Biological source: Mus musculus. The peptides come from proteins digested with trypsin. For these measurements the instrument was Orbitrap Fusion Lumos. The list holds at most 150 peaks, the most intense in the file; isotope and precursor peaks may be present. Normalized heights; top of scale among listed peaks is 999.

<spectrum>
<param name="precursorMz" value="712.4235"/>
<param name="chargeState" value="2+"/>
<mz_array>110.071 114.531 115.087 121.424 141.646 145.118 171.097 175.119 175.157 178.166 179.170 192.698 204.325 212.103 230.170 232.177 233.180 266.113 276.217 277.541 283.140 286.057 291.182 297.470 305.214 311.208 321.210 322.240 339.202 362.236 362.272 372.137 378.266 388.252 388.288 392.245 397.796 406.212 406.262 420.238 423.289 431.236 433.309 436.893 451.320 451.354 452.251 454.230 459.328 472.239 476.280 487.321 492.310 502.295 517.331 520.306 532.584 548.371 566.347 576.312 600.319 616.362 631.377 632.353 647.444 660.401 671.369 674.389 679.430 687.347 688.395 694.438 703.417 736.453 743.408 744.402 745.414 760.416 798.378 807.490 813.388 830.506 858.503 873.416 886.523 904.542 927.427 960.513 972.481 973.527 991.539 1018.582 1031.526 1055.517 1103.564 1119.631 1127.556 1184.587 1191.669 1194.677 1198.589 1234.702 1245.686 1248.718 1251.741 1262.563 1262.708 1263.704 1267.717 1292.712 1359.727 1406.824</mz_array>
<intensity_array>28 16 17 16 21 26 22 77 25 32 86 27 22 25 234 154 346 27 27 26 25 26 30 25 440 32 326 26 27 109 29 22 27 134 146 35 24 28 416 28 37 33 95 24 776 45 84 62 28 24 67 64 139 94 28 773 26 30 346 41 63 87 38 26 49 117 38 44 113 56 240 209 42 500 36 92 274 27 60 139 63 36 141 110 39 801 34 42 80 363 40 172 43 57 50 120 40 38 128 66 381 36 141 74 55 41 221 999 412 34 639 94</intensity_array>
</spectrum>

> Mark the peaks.
451.320: y1 +K(+304.21)
566.347: y2 +D
679.430: y3 +L
736.453: y4 +G
807.490: y5 +A
904.542: y6 +P
1018.582: y7 +N
406.262: b1 +(+304.21)-T
520.306: b2 +N
688.395: b4 +PA
745.414: b5 +G
858.503: b6 +L
973.527: b7 +D
433.309: y1-H2O
502.295: b2-H2O
671.369: b4-NH3
378.266: a1
492.310: a2
660.401: a4
830.506: a6
703.417: prec-H2O++
212.103: internal NP
283.140: internal NPA
339.202: internal PAGL
454.230: internal PAGLD
305.214: intact tag

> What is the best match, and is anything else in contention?
(+304.21)-TNPAGLDK(+304.21)
ID confidence: high

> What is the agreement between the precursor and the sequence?
The m/z calculates to 712.4237, so the error is -0.2 ppm.

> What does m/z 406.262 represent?
Ion b1 is the peak at m/z 406.262: the first residue (T), charge 1+.